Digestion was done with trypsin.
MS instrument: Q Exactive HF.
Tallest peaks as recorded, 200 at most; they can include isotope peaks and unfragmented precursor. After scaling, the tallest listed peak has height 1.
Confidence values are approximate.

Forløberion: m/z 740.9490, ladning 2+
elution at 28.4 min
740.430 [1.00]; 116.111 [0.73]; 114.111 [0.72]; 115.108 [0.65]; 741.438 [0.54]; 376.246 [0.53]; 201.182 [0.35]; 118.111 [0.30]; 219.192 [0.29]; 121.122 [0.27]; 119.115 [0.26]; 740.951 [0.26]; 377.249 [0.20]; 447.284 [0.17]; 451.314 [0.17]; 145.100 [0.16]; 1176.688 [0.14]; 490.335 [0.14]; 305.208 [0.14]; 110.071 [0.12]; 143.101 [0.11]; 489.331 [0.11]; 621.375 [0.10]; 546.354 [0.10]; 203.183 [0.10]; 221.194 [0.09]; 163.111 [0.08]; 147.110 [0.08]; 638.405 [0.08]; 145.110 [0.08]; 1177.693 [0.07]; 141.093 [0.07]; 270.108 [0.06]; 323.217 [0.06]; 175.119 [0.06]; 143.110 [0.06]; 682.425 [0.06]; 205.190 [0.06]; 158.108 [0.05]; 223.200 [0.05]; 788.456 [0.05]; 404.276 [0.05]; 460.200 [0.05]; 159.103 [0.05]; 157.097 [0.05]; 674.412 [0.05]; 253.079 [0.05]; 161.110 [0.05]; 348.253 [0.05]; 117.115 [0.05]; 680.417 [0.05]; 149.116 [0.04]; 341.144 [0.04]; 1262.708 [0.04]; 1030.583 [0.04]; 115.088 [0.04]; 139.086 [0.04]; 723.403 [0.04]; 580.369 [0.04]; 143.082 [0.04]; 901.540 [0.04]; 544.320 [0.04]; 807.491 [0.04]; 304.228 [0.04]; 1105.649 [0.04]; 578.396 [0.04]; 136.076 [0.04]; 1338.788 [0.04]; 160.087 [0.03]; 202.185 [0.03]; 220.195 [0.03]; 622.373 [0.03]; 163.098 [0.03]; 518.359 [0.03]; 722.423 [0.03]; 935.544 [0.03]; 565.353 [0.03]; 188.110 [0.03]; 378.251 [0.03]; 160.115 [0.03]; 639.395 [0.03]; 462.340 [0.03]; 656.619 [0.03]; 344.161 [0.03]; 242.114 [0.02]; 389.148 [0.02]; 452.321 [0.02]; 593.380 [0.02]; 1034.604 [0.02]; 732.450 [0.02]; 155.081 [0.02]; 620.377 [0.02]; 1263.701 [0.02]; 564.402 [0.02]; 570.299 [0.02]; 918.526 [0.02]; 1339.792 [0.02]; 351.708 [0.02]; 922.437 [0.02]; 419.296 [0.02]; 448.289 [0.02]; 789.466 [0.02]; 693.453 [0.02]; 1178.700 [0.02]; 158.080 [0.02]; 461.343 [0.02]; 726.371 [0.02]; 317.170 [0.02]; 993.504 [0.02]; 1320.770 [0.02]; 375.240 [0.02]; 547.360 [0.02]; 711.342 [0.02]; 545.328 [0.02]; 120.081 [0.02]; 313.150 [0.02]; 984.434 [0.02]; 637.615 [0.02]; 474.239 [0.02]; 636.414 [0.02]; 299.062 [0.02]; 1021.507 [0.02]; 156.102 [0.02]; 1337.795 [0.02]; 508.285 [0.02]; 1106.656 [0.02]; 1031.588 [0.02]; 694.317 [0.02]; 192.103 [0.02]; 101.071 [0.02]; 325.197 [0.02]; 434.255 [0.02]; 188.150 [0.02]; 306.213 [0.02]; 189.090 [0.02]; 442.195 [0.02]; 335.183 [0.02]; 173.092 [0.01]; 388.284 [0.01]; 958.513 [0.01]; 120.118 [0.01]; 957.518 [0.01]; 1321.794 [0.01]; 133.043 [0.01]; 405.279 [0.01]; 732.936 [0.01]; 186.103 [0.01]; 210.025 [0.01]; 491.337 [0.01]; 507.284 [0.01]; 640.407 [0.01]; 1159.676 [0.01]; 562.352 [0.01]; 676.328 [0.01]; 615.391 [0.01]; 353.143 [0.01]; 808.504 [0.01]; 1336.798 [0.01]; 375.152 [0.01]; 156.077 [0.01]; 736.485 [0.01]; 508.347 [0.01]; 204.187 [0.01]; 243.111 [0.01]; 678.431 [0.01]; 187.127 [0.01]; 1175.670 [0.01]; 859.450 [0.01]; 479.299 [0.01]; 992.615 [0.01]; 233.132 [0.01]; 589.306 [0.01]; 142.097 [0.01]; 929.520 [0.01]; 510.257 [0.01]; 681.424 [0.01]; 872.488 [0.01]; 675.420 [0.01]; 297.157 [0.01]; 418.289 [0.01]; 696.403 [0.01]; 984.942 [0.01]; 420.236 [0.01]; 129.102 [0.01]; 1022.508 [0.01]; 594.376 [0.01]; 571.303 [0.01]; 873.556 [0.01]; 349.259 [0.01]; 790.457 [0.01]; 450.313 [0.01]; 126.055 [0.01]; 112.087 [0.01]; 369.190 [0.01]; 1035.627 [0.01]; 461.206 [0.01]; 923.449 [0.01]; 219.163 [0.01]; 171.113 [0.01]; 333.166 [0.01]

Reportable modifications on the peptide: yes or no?
Yes, the following: an iTRAQ 8-plex tag on the N-terminus and an iTRAQ 8-plex tag on K8.

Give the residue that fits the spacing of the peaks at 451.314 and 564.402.
That is a gap of 113.088, so it matches leucine or isoleucine (L/I) (residue mass 113.084).

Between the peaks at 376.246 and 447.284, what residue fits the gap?
Measured gap 71.038 versus residue mass 71.037: a match to alanine (A).

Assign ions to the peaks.
101.071 imm Q, 114.111 reporter, 115.108 reporter, 116.111 reporter, 117.115 reporter, 118.111 reporter, 119.115 reporter, 120.118 reporter, 121.122 reporter, 348.253 a_1, 349.259 a_1 iso1, 376.246 b_1, 377.249 b_1 iso1, 378.251 b_1 iso2, 419.296 a_2, 447.284 b_2, 448.289 b_2 iso1, 451.314 y_1, 452.321 y_1 iso1, 518.359 a_3, 544.320 y_7-H2O 2+, 546.354 b_3, 547.360 b_3 iso1, 564.402 y_2, 740.951 prec 2+, 788.456 b_5, 789.466 b_5 iso1, 918.526 y_5-NH3, 935.544 y_5, 1030.583 b_7, 1031.588 b_7 iso1, 1034.604 y_6, 1105.649 y_7, 1106.656 y_7 iso1

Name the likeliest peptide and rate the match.
[+304.2054]-AAVNQELK[+304.2054]
Posterior probability: 85%
Also possible: [+304.2054]-AAVQNELK[+304.2054] (15%)

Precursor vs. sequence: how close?
The m/z should be 740.9508 in theory, so the error is -2.4 ppm.